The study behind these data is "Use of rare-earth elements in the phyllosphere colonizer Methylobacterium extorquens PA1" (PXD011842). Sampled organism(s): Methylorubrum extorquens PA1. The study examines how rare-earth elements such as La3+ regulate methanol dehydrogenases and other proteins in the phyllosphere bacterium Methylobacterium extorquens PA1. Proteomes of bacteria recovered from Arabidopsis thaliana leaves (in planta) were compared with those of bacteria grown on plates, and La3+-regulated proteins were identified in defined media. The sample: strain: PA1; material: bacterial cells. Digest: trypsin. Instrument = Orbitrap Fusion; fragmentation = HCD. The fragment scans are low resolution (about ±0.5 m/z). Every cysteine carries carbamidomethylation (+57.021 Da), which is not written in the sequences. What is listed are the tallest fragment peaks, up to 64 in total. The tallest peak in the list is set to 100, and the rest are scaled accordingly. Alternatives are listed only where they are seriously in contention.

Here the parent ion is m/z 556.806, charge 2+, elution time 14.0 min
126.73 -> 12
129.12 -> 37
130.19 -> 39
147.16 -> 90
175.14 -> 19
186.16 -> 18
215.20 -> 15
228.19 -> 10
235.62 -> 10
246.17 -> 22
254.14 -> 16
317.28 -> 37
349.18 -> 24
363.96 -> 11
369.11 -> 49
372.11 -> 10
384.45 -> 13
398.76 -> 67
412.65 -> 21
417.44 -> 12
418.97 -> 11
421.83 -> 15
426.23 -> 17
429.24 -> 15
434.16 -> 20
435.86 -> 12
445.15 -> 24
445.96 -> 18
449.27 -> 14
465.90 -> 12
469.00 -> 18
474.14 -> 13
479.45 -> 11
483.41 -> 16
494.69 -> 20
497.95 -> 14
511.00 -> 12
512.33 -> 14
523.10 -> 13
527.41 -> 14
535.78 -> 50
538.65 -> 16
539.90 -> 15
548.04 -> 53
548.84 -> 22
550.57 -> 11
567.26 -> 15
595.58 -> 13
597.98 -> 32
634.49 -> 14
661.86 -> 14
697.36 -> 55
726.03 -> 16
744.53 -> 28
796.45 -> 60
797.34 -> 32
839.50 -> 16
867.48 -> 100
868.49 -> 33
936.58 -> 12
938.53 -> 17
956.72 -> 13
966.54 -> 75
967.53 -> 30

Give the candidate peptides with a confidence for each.
RPDGEAAVAVK, very strong

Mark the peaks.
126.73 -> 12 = ?
129.12 -> 37 = a1
130.19 -> 39 = ?
147.16 -> 90 = y1
175.14 -> 19 = ?
186.16 -> 18 = ?
215.20 -> 15 = ?
228.19 -> 10 = y2-H2O
235.62 -> 10 = ?
246.17 -> 22 = y2
254.14 -> 16 = b2
317.28 -> 37 = y3
349.18 -> 24 = ?
363.96 -> 11 = ?
369.11 -> 49 = b3
372.11 -> 10 = ?
384.45 -> 13 = ?
398.76 -> 67 = b8^2
412.65 -> 21 = ?
417.44 -> 12 = ?
418.97 -> 11 = ?
421.83 -> 15 = ?
426.23 -> 17 = b4
429.24 -> 15 = ?
434.16 -> 20 = ?
435.86 -> 12 = ?
445.15 -> 24 = ?
445.96 -> 18 = ?
449.27 -> 14 = ?
465.90 -> 12 = ?
469.00 -> 18 = ?
474.14 -> 13 = ?
479.45 -> 11 = ?
483.41 -> 16 = ?
494.69 -> 20 = ?
497.95 -> 14 = ?
511.00 -> 12 = ?
512.33 -> 14 = ?
523.10 -> 13 = ?
527.41 -> 14 = ?
535.78 -> 50 = ?
538.65 -> 16 = ?
539.90 -> 15 = ?
548.04 -> 53 = precursor-H2O^2
548.84 -> 22 = ?
550.57 -> 11 = ?
567.26 -> 15 = ?
595.58 -> 13 = ?
597.98 -> 32 = ?
634.49 -> 14 = ?
661.86 -> 14 = ?
697.36 -> 55 = b7
726.03 -> 16 = ?
744.53 -> 28 = y8
796.45 -> 60 = b8
797.34 -> 32 = b8 M+1
839.50 -> 16 = a9
867.48 -> 100 = b9
868.49 -> 33 = b9 M+1
936.58 -> 12 = ?
938.53 -> 17 = y10-H2O or a10
956.72 -> 13 = ?
966.54 -> 75 = b10
967.53 -> 30 = b10 M+1

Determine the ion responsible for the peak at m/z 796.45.
At m/z 796.45 the ion is b8, which denotes the first 8 residues (RPDGEAAV), charge 1+.

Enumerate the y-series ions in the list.
y1, y2, y3 and y8.

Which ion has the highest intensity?
The annotation at m/z 867.48 is b9, which stands for the first 9 residues (RPDGEAAVA), charge 1+.

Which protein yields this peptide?
Serine/threonine-protein kinase (KEC54_17080, A0AAX3WC89), residues 228 to 238.